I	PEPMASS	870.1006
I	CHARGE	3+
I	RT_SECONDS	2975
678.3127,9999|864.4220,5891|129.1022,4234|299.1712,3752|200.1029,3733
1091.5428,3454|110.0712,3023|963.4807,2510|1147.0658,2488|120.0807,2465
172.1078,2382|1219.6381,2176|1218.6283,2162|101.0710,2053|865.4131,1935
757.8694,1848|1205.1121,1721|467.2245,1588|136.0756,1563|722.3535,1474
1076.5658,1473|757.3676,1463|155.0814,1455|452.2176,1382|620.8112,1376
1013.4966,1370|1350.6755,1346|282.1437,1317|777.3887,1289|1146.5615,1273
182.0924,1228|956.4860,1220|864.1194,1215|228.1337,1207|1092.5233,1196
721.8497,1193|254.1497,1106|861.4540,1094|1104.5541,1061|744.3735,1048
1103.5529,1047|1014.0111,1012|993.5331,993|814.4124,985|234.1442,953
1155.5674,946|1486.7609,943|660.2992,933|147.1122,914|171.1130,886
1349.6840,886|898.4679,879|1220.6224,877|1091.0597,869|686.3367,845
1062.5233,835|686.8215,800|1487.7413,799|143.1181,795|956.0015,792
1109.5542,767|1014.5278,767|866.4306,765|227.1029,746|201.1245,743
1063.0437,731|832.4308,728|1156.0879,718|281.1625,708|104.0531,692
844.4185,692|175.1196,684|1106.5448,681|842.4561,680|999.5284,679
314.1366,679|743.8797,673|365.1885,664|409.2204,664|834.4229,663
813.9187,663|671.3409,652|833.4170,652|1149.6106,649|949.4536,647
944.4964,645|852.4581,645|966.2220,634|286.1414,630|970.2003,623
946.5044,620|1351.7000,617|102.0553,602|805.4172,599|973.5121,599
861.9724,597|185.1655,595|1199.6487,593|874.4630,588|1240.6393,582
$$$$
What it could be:
* QAVQGVDYIFHMAALVSVPESMSK as its M+1 isotope | 0.30
Ions assigned:
147.11  y1
234.14  y2
365.19  y3
452.22  y4
678.31  y6
777.39  y7
864.42  y8
963.48  y9
1076.57  y10
1218.63  y12
1349.68  y13
1486.76  y14
743.88  y14²⁺
1062.52  y19²⁺
1091.06  y20²⁺
200.10  b2
299.17  b3
1014.01  b19²⁺
129.10  y1-H2O
660.30  y6-H2O
1146.56  y21-NH3²⁺
182.09  b2-H2O
281.16  b3-H2O
282.14  b3-NH3
409.22  b4-H2O
467.22  b5-NH3
956.49  b9-H2O
1103.55  b10-H2O
1104.55  b10-NH3
620.81  b11-H2O²⁺
686.34  b12-H2O²⁺
686.82  b12-NH3²⁺
721.85  b13-H2O²⁺
722.35  b13-NH3²⁺
757.37  b14-H2O²⁺
757.87  b14-NH3²⁺
813.92  b15-H2O²⁺
814.41  b15-NH3²⁺
101.07  a1
172.11  a2
143.12  internal AV-CO
171.11  internal AV
227.10  internal PE
228.13  internal VQ
314.14  internal PES
102.06  Imm-E
104.05  Imm-M
110.07  Imm-H
120.08  Imm-F
136.08  Imm-Y
1147.07  y21-NH3²⁺+i
1219.64  y12+i
1350.68  y13+i

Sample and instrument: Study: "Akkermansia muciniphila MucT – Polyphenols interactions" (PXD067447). Biological source: Akkermansia muciniphila ATCC BAA-835. Recorded for this sample: strain: MucT (ATCC BAA-835); material: cells; medium: basal medium; treatment: vehicle control; time: 21 h. The protein sample was treated with trypsin for digestion. The fragmentation method was HCD, and the measurements were made on Orbitrap Exploris 480.